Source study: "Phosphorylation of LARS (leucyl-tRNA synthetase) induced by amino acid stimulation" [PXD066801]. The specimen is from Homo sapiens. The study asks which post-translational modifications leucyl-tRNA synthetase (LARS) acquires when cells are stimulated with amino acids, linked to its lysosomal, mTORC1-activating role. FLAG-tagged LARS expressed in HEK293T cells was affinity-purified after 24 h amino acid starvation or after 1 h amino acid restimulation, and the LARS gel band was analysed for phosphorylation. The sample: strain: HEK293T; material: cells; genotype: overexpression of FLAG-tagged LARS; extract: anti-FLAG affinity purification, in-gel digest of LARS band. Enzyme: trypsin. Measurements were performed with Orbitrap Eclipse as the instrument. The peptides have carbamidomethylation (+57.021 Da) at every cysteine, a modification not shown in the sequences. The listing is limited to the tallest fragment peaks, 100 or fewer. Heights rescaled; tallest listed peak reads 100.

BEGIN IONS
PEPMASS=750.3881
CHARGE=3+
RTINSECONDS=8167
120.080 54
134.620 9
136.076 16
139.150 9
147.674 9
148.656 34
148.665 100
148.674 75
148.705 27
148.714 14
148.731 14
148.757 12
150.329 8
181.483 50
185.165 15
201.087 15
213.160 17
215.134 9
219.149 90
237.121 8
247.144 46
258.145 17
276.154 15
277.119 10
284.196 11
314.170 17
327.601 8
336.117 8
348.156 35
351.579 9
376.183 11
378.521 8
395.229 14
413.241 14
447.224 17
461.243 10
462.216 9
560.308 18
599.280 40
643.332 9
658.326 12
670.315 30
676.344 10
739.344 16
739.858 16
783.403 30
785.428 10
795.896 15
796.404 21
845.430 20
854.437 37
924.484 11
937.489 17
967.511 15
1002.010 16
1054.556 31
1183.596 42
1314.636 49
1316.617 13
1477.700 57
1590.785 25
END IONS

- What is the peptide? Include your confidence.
  VFEALVIYMESLALAHADEK
Estimated confidence: 0.99

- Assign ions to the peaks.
  a2+ at 219.149, y13+ at 1477.700, F immonium at 120.080, y12+ at 1314.636, b2+ at 247.144, y11+ at 1183.596, y5+ at 599.280, y8+ at 854.437, int FEA at 348.156, y10+ at 1054.556, y7+ at 783.403, y6+ at 670.315, y14+ at 1590.785, y14++ iso1 at 796.404, y15++ at 845.430, b5+ at 560.308, b4+ at 447.224, y17++ at 937.489, y2-H2O+ at 258.145, int LV at 213.160, int EAL at 314.170, Y immonium at 136.076, y18++ at 1002.010, y2+ at 276.154, y14++ at 795.896, int LV-CO at 185.165, int EA at 201.087, int EALV at 413.241, b3+ at 376.183, int ALV at 284.196, int FE at 277.119, int FEAL at 461.243, y4+ at 462.216

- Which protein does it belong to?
  DNA-dependent protein kinase catalytic subunit (PRKDC, P78527), residues 1100 to 1119.